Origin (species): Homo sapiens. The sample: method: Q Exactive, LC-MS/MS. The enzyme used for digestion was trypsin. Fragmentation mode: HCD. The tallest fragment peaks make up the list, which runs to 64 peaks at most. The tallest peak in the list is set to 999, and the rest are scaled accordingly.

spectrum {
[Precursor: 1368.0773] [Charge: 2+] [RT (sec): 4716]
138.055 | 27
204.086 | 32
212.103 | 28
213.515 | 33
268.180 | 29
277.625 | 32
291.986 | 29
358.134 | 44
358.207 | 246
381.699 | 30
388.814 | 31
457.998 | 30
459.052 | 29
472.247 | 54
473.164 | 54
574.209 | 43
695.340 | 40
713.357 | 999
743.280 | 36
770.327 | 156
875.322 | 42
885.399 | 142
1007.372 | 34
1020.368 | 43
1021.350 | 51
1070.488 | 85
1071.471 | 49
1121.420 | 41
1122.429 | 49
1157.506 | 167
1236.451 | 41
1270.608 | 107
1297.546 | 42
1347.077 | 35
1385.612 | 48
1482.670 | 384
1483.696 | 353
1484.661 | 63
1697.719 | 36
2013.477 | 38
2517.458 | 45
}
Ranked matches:
#1 NDQDTWDYTNPN[+0.9840]LSGQGDPGSNPNK	99%
Modifications: deamidation on N12; Molecular formula: C113H163N33O47; Monoisotopic mass: 2734.1379 Da; Mass error: +0.8 ppm; Protein match: Heterogeneous nuclear ribonucleoprotein L (HNRNPL, P14866); Position in protein: 278-302; Measured neutral mass: 2734.140 Da; Order not shown by the fragments: N1-Q3, W6-D7, Y8-N10, G15-Q16, G17-D18, P19-S21, P23-K25
Fragment assignments: [(212.103, "int(NP)"), (358.134, "b3"), (358.207, "y3"), (472.247, "y4"), (473.164, "b4"), (574.209, "b5"), (695.340, "y7-H2O"), (713.357, "y7"), (875.322, "b7"), (885.399, "y9"), (1020.368, "b8-H2O"), (1021.350, "b8-NH3"), (1070.488, "y11"), (1121.420, "b9-H2O"), (1122.429, "b9-H2O iso1"), (1157.506, "y12"), (1236.451, "b10-NH3"), (1270.608, "y13"), (1385.612, "y14"), (1482.670, "y15")]